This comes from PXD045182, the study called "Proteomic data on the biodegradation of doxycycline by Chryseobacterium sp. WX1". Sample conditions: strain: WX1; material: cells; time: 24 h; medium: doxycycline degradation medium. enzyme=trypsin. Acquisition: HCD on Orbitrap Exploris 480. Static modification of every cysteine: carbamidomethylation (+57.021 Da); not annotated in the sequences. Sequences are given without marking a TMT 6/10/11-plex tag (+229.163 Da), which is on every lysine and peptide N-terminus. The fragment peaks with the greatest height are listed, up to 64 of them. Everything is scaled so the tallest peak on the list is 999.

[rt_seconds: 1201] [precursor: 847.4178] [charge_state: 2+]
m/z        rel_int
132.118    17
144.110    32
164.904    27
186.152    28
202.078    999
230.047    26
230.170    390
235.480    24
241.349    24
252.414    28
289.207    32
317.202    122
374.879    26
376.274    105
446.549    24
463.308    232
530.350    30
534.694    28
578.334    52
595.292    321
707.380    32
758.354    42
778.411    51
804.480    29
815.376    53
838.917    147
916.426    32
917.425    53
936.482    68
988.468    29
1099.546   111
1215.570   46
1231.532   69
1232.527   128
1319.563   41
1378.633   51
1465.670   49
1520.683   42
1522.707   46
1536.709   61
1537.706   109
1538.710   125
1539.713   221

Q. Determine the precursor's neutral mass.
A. From (m/z − 1.00728) × 2 we get 1692.821 Da.

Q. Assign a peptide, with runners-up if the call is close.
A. {"SYDYGTAEDSK": "99%"}

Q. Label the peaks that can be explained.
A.
230.170: intact tag
595.292: b(3)+
463.308: y(2)+
317.202: b(1)+
1099.546: y(8)+
376.274: y(1)+
1231.532: b(9)+
936.482: y(7)+
815.376: b(5)+
578.334: y(3)+
778.411: y(5)+
758.354: b(4)+
707.380: y(4)+
289.207: a(1)+
916.426: b(6)+